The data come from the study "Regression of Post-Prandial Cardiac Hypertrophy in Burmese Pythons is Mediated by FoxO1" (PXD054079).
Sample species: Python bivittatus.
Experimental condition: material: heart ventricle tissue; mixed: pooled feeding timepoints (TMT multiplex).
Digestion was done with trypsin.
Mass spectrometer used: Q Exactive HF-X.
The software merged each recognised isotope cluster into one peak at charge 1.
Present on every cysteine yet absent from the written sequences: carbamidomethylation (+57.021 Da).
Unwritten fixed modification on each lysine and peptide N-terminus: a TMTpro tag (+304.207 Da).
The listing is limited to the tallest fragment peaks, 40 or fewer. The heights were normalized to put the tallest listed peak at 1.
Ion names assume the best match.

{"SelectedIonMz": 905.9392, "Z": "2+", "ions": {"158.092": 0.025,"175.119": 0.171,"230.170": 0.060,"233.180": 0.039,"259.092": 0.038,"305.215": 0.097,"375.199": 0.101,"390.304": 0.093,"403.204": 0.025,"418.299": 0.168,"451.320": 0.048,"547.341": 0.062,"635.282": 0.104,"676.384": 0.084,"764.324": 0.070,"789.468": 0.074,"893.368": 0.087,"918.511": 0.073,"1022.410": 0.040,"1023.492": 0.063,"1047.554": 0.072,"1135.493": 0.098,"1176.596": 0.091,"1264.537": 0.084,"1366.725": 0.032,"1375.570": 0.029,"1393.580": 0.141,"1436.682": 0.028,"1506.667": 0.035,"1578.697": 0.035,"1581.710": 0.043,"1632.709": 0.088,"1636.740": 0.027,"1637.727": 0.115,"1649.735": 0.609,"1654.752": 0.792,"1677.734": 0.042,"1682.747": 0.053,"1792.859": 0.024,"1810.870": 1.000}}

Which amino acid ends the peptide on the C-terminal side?
R (arginine).

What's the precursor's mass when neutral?
1809.864 Da. Working: subtract the proton mass 1.00728 from the m/z, then multiply by 2.

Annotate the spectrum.
158.09 y1-NH3, 175.12 y1, 305.22 cleaved tag, 375.20 y3, 390.30 a1, 418.30 b1, 547.34 b2, 635.28 y5, 676.38 b3, 764.32 y6, 789.47 b4, 893.37 y7, 918.51 b5, 1022.41 y8, 1047.55 b6, 1135.49 y9, 1176.60 b7, 1264.54 y10, 1375.57 y11-H2O, 1393.58 y11, 1436.68 b9, 1810.87 p

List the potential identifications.
IEELEEEMEAER 99%

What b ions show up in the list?
b1, b2, b3, b4, b5, b6, b7 and b9.

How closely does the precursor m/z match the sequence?
Theoretical m/z 905.9386; mass error +0.6 ppm.

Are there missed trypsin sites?
Zero.